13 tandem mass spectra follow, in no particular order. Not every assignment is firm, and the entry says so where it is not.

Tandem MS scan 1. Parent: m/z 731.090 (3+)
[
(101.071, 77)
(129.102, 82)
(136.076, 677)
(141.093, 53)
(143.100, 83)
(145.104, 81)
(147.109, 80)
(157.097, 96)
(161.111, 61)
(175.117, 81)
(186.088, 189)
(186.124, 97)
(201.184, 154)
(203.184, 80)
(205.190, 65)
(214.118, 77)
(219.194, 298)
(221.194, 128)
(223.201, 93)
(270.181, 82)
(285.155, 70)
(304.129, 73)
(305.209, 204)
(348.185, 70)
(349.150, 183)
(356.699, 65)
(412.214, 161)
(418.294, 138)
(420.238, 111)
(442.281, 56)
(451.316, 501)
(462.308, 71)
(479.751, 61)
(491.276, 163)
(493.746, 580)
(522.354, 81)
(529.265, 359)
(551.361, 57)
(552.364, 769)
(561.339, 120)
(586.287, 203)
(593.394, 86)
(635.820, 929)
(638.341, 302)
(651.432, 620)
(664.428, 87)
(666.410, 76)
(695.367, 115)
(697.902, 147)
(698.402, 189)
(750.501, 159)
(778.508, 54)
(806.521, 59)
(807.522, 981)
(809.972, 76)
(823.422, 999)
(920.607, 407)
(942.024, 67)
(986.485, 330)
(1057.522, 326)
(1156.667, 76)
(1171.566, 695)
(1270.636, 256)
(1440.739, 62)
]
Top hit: (+304.21)-DAFGQYANVIGVVTK(+304.21) with an M+1 precursor - secure
Calculated mass: 2189.2306 Da; Cleavages seen: 14 of 14; Precursor neutral mass: 2190.248 Da (M+1 peak)
What each peak is: 823.422 [b(5)], 807.522 [y(5)], 552.364 [y(2)], 1171.566 [b(8)], 136.076 [Y immonium], 651.432 [y(3)], 451.316 [y(1)], 920.607 [y(6)], 986.485 [b(6)], 1057.522 [b(7)], 638.341 [b(3)], 1270.636 [b(9)], 305.209 [intact tag], 186.088 [int GQ], 349.150 [int GQY], 491.276 [b(2)], 750.501 [y(4)], 695.367 [b(4)], 420.238 [b(1)], 186.124 [int NV-CO], 157.097 [int GV], 270.181 [int VIG], 129.102 [int GV-CO], 101.071 [Q immonium], 214.118 [int NV], 285.155 [int ANV], 1440.739 [b(11)]

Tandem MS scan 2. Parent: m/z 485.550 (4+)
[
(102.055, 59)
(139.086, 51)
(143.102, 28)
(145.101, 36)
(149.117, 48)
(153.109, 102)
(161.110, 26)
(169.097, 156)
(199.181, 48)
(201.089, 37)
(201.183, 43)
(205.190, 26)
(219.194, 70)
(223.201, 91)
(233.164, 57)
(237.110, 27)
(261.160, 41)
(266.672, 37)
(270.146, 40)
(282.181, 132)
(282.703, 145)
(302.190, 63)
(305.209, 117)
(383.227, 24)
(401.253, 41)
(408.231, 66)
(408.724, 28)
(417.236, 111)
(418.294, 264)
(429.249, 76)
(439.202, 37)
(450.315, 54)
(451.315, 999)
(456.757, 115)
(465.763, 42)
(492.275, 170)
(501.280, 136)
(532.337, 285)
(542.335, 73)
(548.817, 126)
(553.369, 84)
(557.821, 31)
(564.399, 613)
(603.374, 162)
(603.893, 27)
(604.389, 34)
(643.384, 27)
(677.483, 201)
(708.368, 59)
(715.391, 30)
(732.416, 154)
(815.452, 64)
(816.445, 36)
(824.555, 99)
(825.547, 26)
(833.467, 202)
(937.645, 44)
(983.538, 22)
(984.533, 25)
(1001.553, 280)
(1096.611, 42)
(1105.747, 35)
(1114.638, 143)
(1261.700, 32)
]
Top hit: (+304.21)-LNAETPALFLLK(+304.21) with an M+1 precursor - secure
Calculated mass: 1937.1811 Da; Cleavages seen: 10 of 11; Precursor neutral mass: 1938.171 Da (M+1 peak)
What each peak is: 451.315 [y(1)], 564.399 [y(2)], 532.337 [b(2)], 1001.553 [b(7)], 418.294 [b(1)], 833.467 [b(5)], 677.483 [y(3)], 603.374 [b(3)], 169.097 [int PA], 732.416 [b(4)], 282.703 [y(2) 2+], 1114.638 [b(8)], 282.181 [int PAL], 305.209 [intact tag], 824.555 [y(4)], 553.369 [y(7) 2+], 429.249 [int PALF], 542.335 [int PALFL], 815.452 [b(5)-H2O], 102.055 [E immonium], 233.164 [int LF-CO], 937.645 [y(5)], 261.160 [int LF], 270.146 [int TPA], 816.445 [b(5)-NH3], 604.389 [y(8) 2+ M+1], 1261.700 [b(9)], 715.391 [b(4)-NH3], 603.893 [y(8) 2+], 984.533 [b(7)-NH3], 383.227 [int TPAL], 983.538 [b(7)-H2O]

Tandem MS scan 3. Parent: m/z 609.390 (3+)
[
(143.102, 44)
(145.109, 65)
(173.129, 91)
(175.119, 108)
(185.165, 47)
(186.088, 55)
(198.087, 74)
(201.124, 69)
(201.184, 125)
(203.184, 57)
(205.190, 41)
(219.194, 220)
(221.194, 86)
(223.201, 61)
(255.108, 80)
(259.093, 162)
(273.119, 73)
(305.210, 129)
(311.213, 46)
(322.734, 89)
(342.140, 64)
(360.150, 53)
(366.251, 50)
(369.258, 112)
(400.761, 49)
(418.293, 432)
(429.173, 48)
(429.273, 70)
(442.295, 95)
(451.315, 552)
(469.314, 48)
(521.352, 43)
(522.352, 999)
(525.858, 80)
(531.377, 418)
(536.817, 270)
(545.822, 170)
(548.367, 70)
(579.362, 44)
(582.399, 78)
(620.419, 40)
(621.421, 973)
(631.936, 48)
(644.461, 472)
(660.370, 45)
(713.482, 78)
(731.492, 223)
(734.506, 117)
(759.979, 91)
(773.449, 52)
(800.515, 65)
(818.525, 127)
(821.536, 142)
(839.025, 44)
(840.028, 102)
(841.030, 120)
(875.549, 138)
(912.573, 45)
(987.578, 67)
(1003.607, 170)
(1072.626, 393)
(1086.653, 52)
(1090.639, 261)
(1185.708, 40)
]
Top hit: (+304.21)-ILLSSGQSIVAK(+304.21) with an M+2 precursor - secure
Calculated mass: 1823.1342 Da; Cleavages seen: 11 of 11; Precursor neutral mass: 1825.148 Da (M+2 peak)
What each peak is: 522.352 [y(2)], 621.421 [y(3)], 451.315 [y(1)], 644.461 [b(3)], 418.293 [b(1)], 531.377 [b(2)], 1072.626 [b(8)-H2O], 1090.639 [b(8)], 731.492 [b(4)], 1003.607 [b(7)], 821.536 [y(5)], 875.549 [b(6)], 305.210 [intact tag], 818.525 [b(5)], 734.506 [y(4)], 173.129 [int LS-CO], 255.108 [int SGQ-H2O], 713.482 [b(4)-H2O], 273.119 [int SGQ], 201.124 [int LS], 800.515 [b(5)-H2O], 186.088 [int GQ], 360.150 [int SSGQ], 311.213 [y(3) 2+], 912.573 [precursor 2+], 1185.708 [b(9)-H2O]

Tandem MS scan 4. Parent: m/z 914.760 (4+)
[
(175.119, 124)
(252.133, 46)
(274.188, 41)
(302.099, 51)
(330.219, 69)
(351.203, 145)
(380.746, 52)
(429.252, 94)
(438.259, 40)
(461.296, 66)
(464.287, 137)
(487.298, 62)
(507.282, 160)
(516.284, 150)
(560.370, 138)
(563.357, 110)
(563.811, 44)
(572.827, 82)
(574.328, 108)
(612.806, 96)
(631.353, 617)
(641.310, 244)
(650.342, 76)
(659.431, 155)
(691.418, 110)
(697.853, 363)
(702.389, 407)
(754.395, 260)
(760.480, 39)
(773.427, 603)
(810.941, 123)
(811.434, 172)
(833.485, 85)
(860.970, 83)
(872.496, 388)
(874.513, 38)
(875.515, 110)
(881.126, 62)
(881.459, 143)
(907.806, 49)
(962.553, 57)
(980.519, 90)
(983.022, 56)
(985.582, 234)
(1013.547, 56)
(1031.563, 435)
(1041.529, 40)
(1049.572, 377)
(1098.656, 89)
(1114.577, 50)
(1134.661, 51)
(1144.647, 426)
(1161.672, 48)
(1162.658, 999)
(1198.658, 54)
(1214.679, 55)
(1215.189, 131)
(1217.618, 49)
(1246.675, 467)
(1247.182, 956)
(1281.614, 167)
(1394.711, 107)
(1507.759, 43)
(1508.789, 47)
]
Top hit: (+304.21)-GVVVTDSSIPP(+15.99)GVIVQAAMDEGLLLVAAGSNVVR with an M+2 precursor - uncertain; (+304.21)-GVVVTDSSIPPGVIVQAAM(+15.99)DEGLLLVAAGSNVVR with an M+2 precursor - uncertain
Precursor neutral mass: 3655.011 Da (M+2 peak)
What each peak is (first sequence): 1162.658 [b(9)], 1247.182 [y(25) 2+ M+1], 631.353 [y(6)], 773.427 [y(8)], 1246.675 [y(25) 2+], 1031.563 [b(8)-H2O], 1144.647 [b(9)-H2O], 702.389 [y(7)], 872.496 [y(9)], 1049.572 [b(8)], 985.582 [y(10)], 659.431 [b(4)], 560.370 [b(3)], 175.119 [y(1)], 875.515 [b(6)], 574.328 [y(5)], 1098.656 [y(11)], 461.296 [b(2)], 487.298 [y(4)], 962.553 [b(7)], 302.099 [int DEG], 1134.661 [a(9)], 274.188 [y(2)], 760.480 [b(5)]

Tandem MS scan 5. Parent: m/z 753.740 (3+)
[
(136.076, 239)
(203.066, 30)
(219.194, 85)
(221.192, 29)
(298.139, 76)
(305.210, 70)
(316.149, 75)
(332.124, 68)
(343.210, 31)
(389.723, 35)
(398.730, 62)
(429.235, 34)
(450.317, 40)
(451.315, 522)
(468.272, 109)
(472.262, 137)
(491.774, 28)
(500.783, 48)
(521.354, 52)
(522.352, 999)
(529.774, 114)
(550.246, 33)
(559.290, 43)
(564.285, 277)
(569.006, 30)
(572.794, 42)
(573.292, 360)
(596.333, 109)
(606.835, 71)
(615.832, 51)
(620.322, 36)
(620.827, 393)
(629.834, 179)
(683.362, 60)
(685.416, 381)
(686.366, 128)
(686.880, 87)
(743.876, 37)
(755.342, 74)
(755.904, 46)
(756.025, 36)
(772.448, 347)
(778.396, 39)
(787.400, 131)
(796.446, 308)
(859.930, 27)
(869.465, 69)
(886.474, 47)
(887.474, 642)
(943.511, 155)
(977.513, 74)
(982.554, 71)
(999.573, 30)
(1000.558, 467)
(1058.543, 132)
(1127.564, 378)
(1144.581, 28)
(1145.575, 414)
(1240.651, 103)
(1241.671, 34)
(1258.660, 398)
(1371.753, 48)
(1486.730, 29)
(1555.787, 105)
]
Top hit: (+304.21)-YQSLFDSILDSYAK(+304.21) with an M+1 precursor - secure
Calculated mass: 2257.2092 Da; Cleavages seen: 13 of 13; Precursor neutral mass: 2258.198 Da (M+1 peak)
What each peak is: 522.352 [y(2)], 887.474 [y(5)], 451.315 [y(1)], 1000.558 [y(6)], 1145.575 [b(7)], 1258.660 [b(8)], 685.416 [y(3)], 1127.564 [b(7)-H2O], 772.448 [y(4)], 796.446 [b(4)], 136.076 [Y immonium], 943.511 [b(5)], 1058.543 [b(6)], 468.272 [b(1)], 596.333 [b(2)], 1555.787 [b(11)-H2O], 1240.651 [b(8)-H2O], 298.139 [int DSI-H2O], 316.149 [int DSI], 982.554 [y(6)-H2O], 305.210 [intact tag], 869.465 [y(5)-H2O], 683.362 [b(3)], 500.783 [y(6) 2+], 1371.753 [b(9)], 429.235 [int DSIL], 343.210 [y(3) 2+], 203.066 [int DS], 491.774 [y(6)-H2O 2+]

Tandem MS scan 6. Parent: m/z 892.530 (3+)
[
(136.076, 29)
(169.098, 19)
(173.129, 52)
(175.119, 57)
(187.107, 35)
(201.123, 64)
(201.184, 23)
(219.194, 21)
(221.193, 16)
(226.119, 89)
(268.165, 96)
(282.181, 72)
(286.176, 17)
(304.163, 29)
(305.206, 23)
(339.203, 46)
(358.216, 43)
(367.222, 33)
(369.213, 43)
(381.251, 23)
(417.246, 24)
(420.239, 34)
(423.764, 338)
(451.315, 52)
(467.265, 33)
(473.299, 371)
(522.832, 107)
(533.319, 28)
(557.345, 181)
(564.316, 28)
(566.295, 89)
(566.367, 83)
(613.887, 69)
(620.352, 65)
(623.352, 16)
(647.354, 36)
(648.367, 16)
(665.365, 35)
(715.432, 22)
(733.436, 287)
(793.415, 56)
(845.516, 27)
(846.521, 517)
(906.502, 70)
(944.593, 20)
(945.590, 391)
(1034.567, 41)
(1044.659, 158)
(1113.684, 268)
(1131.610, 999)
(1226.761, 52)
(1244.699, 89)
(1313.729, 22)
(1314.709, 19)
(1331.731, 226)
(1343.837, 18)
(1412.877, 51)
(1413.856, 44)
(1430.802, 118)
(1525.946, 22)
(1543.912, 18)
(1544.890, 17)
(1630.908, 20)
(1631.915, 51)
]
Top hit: (+304.21)-DLSLLVVSIVSLPQLQTFLER with an M+1 precursor - secure
Calculated mass: 2673.5624 Da; Cleavages seen: 20 of 20; Precursor neutral mass: 2674.568 Da (M+1 peak)
What each peak is: 1131.610 [y(9)], 846.521 [b(5)], 945.590 [b(6)], 733.436 [b(4)], 1113.684 [b(8)-H2O], 1331.731 [y(11)], 1044.659 [b(7)], 1430.802 [y(12)], 268.165 [int VVS-H2O], 1244.699 [y(10)], 226.119 [int PQ], 906.502 [y(7)], 620.352 [b(3)], 201.123 [int LS], 175.119 [y(1)], 793.415 [y(6)], 173.129 [int LS-CO], 1226.761 [b(9)-H2O], 1631.915 [y(14) M+1], 1412.877 [b(11)-H2O], 339.203 [int LPQ], 1034.567 [y(8)], 647.354 [y(5)-H2O], 665.365 [y(5)], 187.107 [int VS], 420.239 [b(1)], 304.163 [y(2)], 533.319 [b(2)], 564.316 [y(4)], 417.246 [y(3)], 1313.729 [y(11)-H2O], 1525.946 [b(12)-H2O], 715.432 [b(4)-H2O], 1630.908 [y(14)], 169.098 [int VS-H2O], 1314.709 [y(11)-NH3], 1343.837 [b(10)], 1543.912 [y(13)], 286.176 [int VVS]

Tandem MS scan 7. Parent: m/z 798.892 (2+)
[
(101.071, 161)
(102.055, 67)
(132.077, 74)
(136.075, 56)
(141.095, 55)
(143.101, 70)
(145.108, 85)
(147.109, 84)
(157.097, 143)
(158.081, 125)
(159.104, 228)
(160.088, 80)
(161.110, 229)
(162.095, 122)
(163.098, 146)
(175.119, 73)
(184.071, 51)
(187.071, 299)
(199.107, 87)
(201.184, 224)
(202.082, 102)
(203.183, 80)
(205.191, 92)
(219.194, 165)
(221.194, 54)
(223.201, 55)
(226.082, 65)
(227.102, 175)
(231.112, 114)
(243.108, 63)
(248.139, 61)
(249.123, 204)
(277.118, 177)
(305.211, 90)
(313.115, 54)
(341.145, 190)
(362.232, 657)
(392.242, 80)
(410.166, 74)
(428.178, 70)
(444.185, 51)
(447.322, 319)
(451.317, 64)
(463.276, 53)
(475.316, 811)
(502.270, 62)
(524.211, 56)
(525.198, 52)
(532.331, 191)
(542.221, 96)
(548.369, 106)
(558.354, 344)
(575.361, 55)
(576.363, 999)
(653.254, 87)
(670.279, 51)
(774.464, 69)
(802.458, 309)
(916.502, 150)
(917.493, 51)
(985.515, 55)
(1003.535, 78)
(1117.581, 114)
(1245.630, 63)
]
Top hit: (+304.21)-GITPENSNQFEG - secure
Calculated mass: 1595.7734 Da; Cleavages seen: 8 of 11; Precursor neutral mass: 1595.769 Da; Cleavage: one end was not made by the enzyme
What each peak is: 576.363 [b(3)], 475.316 [b(2)], 362.232 [b(1)], 558.354 [b(3)-H2O], 447.322 [a(2)], 802.458 [b(5)], 187.071 [y(2)-H2O], 249.123 [int FE-CO], 341.145 [int PEN], 277.118 [int FE], 227.102 [int PE], 101.071 [Q immonium], 916.502 [b(6)], 1117.581 [b(8)], 548.369 [a(3)], 202.082 [int NS], 542.221 [int PENSN], 305.211 [intact tag], 199.107 [int TP], 1003.535 [b(7)], 428.178 [int PENS], 774.464 [a(5)], 102.055 [E immonium], 1245.630 [b(9)], 243.108 [int NQ], 985.515 [b(7)-H2O], 184.071 [int NS-H2O], 444.185 [int NSNQ], 670.279 [int PENSNQ]

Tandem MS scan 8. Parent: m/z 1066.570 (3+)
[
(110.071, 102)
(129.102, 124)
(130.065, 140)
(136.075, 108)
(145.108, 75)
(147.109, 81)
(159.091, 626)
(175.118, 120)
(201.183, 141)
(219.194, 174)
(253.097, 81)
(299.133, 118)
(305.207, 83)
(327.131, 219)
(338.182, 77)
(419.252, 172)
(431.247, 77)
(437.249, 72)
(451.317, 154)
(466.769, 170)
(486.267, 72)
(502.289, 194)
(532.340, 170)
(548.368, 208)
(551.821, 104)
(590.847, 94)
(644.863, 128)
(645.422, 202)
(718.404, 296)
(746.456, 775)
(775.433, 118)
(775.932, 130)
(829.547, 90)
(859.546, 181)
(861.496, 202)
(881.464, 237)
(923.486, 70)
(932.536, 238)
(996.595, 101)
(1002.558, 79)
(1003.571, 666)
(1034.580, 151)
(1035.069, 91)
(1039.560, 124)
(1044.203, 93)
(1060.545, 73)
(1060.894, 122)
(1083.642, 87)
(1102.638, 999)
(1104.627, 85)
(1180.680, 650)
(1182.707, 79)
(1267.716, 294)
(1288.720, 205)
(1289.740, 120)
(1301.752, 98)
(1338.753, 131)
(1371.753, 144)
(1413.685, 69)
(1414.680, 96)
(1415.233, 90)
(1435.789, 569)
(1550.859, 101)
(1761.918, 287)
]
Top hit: (+304.21)-NLLTDAAVWM(+15.99)PDNPASPSHLPVLVYR with an M+1 precursor - secure
Calculated mass: 3195.6694 Da; Cleavages seen: 21 of 25; Precursor neutral mass: 3196.688 Da (M+1 peak)
What each peak is: 1102.638 [b(8)], 746.456 [y(6)], 1003.571 [b(7)], 1180.680 [y(10)], 159.091 [W immonium], 1435.789 [y(13)], 718.404 [y(13) 2+], 1267.716 [y(11)], 1761.918 [y(16)], 932.536 [b(6)], 881.464 [y(16) 2+], 327.131 [int PDN], 1288.720 [b(9)], 645.422 [b(3)], 861.496 [b(5)], 859.546 [y(7)], 419.252 [b(1)], 532.340 [b(2)], 1371.753 [b(10)-CH4SO], 1338.753 [y(12)], 775.932 [y(14) 2+ M+1], 175.118 [y(1)], 775.433 [y(14) 2+], 136.075 [Y immonium], 110.071 [H immonium], 996.595 [y(8)], 590.847 [y(10) 2+], 1083.642 [y(9)], 338.182 [y(2)], 1060.545 [precursor-NH3 3+], 437.249 [y(3)]

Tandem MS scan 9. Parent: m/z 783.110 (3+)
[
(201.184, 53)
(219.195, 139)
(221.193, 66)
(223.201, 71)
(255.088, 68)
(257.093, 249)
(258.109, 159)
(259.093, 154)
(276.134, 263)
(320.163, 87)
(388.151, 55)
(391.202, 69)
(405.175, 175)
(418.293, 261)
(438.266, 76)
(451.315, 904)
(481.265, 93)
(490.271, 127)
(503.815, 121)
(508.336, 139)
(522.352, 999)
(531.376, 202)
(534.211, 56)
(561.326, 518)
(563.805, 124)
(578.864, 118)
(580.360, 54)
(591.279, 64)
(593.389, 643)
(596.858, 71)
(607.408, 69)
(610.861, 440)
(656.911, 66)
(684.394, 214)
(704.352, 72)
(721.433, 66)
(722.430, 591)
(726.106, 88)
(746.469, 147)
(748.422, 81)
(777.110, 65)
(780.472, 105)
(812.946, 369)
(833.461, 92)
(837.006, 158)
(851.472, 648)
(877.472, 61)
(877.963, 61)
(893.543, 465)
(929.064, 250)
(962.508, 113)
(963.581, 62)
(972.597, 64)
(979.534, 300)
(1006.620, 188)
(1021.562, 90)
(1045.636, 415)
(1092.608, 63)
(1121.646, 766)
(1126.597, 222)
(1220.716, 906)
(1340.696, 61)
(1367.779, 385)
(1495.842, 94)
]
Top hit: (+304.21)-IIGGTFIDVFQEEAAK(+304.21) with an M+1 precursor - secure
Calculated mass: 2345.3092 Da; Cleavages seen: 13 of 15; Precursor neutral mass: 2346.308 Da (M+1 peak)
What each peak is: 522.352 [y(2)], 1220.716 [b(9)], 451.315 [y(1)], 1121.646 [b(8)], 851.472 [y(5)], 593.389 [y(3)], 722.430 [y(4)], 893.543 [b(6)], 1367.779 [b(10)], 979.534 [y(6)], 276.134 [int FQ], 418.293 [b(1)], 1126.597 [y(7)], 531.376 [b(2)], 1006.620 [b(7)], 405.175 [int FQE], 258.109 [int QE], 259.093 [int EE], 746.469 [b(5)], 490.271 [y(6) 2+], 563.805 [y(7) 2+], 962.508 [y(6)-NH3], 1495.842 [b(11)], 481.265 [y(6)-H2O 2+], 833.461 [y(5)-H2O], 1340.696 [y(9)]

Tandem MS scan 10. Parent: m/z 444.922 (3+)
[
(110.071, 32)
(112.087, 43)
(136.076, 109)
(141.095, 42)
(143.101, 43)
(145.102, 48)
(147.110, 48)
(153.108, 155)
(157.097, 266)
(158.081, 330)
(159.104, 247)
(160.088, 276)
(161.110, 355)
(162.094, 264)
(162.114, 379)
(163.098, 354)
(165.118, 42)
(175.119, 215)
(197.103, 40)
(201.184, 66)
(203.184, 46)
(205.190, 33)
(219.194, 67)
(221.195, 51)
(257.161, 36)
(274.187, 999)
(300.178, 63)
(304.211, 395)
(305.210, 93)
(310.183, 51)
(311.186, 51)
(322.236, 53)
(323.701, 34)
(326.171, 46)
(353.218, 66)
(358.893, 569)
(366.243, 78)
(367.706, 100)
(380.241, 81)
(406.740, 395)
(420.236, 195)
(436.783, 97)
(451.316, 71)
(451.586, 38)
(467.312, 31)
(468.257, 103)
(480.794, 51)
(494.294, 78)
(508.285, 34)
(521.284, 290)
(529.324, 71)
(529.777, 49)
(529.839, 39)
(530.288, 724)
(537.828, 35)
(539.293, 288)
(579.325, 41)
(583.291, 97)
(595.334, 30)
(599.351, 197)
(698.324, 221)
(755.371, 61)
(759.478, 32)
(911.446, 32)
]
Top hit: (+304.21)-TDGRPLN(+0.98)VR - probable
Calculated mass: 1331.7464 Da; Cleavages seen: 4 of 8; Precursor neutral mass: 1331.744 Da
What each peak is: 274.187 [y(2)], 530.288 [b(7) 2+], 406.740 [y(7) 2+], 521.284 [b(2)], 175.119 [y(1)], 599.351 [y(5)], 367.706 [b(4) 2+], 305.210 [intact tag], 300.178 [y(5) 2+], 326.171 [int PLN(+0.98)], 112.087 [R-NH3 immonium], 257.161 [y(2)-NH3]

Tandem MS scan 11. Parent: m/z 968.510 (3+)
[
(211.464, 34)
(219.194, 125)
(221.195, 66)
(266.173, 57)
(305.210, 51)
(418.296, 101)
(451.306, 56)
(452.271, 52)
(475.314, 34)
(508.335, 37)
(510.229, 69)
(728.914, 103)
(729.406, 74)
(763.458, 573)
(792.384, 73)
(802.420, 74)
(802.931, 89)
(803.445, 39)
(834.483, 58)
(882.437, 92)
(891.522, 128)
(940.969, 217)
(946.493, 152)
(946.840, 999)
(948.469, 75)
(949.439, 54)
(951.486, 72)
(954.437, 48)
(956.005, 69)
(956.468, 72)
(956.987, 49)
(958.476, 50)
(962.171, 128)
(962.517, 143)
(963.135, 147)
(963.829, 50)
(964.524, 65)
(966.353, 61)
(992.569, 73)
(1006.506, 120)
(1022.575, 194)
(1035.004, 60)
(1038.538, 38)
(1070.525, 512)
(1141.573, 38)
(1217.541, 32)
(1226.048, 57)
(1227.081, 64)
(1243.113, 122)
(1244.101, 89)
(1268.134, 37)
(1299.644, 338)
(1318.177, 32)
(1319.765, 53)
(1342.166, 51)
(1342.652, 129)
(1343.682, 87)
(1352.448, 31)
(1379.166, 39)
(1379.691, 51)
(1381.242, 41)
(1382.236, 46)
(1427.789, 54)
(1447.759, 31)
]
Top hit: (+304.21)-LGFETAVPSLHM(+15.99)C(+57.02)FTGAPGTGK(+304.21) with an M+1 precursor - secure
Calculated mass: 2901.4978 Da; Cleavages seen: 12 of 21; Precursor neutral mass: 2902.508 Da (M+1 peak)
What each peak is: 946.840 [precursor-CH4SO 3+], 763.458 [y(5)], 1070.525 [b(17) 2+], 1299.644 [y(10)], 940.969 [y(15) 2+], 1022.575 [b(7)], 891.522 [y(7)], 962.171 [precursor-H2O 3+], 1243.113 [y(21) 2+], 1006.506 [b(15) 2+], 728.914 [b(11) 2+], 418.296 [b(1)], 882.437 [b(13) 2+], 802.420 [b(12) 2+], 992.569 [y(8)], 792.384 [y(12) 2+], 1035.004 [b(16) 2+], 834.483 [y(6)], 1319.765 [b(10)], 305.210 [intact tag], 508.335 [y(2)], 475.314 [b(2)]

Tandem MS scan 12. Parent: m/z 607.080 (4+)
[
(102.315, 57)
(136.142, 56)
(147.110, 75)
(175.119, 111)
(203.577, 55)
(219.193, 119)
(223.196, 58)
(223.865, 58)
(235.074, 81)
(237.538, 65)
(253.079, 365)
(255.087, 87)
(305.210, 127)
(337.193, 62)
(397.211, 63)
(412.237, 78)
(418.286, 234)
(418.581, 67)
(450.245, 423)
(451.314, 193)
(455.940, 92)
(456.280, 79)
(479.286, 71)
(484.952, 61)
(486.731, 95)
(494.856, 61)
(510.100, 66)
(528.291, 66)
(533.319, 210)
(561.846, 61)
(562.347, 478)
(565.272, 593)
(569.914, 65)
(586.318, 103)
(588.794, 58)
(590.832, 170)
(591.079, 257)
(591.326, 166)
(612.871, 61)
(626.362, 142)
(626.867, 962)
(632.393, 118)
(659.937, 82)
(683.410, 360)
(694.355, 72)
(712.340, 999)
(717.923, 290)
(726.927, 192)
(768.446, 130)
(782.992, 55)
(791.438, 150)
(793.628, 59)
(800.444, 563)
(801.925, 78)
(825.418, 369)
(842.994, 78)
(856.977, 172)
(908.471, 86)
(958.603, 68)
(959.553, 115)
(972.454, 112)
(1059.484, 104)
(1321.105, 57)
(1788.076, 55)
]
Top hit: (+304.21)-IDTGK(+304.21)ELSM(+15.99)IFDGFAR with an M+1 precursor - secure
Calculated mass: 2423.2980 Da; Cleavages seen: 10 of 15; Precursor neutral mass: 2424.291 Da (M+1 peak)
What each peak is: 712.340 [y(6)], 626.867 [b(6) 2+], 565.272 [y(5)], 800.444 [b(9) 2+], 562.347 [b(5) 2+], 450.245 [y(4)], 825.418 [y(7)], 683.410 [b(7) 2+], 717.923 [b(8)-H2O 2+], 591.079 [precursor-CH4SO 4+ M+1], 533.319 [b(2)], 726.927 [b(8) 2+], 856.977 [b(10) 2+], 590.832 [precursor-CH4SO 4+], 591.326 [precursor-CH4SO 4+ M+2], 791.438 [b(9)-H2O 2+], 305.210 [intact tag], 972.454 [y(8)], 175.119 [y(1)], 1059.484 [y(9)], 486.731 [y(8) 2+], 235.074 [int SM(+15.99)]

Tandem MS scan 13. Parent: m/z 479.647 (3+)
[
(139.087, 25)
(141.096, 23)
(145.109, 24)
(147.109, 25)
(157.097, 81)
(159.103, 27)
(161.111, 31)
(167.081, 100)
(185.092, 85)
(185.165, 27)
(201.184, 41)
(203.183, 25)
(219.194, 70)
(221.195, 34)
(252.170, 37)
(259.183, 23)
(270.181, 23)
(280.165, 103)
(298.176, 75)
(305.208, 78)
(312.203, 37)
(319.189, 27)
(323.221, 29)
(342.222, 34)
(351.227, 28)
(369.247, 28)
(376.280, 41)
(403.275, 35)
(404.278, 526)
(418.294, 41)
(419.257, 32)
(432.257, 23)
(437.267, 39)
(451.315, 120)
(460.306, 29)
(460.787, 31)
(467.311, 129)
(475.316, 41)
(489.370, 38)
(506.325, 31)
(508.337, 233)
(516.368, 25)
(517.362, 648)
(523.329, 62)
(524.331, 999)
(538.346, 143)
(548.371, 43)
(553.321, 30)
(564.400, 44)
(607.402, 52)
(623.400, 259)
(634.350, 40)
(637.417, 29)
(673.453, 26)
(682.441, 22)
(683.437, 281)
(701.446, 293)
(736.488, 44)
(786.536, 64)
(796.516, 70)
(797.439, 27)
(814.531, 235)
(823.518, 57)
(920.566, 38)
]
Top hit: no reliable match
Precursor neutral mass: 1435.919 Da

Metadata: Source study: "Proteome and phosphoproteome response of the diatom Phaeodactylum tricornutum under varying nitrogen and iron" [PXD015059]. This sample is of Phaeodactylum tricornutum origin. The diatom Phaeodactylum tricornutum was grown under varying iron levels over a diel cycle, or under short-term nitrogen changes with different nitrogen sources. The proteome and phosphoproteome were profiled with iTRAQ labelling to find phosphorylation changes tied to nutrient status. Digest: trypsin. Spectra from LTQ Orbitrap Velos.